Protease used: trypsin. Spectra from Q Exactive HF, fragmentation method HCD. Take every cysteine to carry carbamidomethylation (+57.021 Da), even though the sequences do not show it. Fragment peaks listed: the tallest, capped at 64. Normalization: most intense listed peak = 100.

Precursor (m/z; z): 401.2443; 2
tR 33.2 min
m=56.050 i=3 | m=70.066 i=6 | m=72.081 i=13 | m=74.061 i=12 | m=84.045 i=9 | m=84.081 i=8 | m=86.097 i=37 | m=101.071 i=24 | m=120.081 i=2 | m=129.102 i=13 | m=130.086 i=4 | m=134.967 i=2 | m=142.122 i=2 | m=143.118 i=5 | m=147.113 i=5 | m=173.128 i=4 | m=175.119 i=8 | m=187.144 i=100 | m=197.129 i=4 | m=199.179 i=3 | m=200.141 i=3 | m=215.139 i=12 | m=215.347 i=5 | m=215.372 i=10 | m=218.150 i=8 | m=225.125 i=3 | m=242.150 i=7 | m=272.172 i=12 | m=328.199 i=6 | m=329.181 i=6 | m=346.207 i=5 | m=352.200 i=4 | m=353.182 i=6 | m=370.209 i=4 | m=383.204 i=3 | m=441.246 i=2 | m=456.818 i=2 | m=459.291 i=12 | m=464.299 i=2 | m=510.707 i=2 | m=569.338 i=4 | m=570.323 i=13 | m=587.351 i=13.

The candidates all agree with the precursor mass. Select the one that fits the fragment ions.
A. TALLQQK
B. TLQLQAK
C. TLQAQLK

Candidate B. Matched b and y ions stand at 1 for A, 6 for B and 4 for C.

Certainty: 98%
Fragment assignments: a2 187.144 | immonium L/I 86.097 | immonium Q 101.071 | y5 587.351 | y1-H2O 129.102 | y5-NH3 570.323 | b2 215.139 | a1 74.061 | y4 459.291 | immonium Q-NH3 84.045 | y2 218.150 | immonium K-NH3 84.081 | internal LQ 242.150 | y3-NH3 329.181 | y3-H2O 328.199 | y1 147.113 | y3 346.207 | internal QLQ 370.209 | y1-NH3 130.086 | b2-H2O 197.129 | y2-H2O 200.141 | internal QLQA 441.246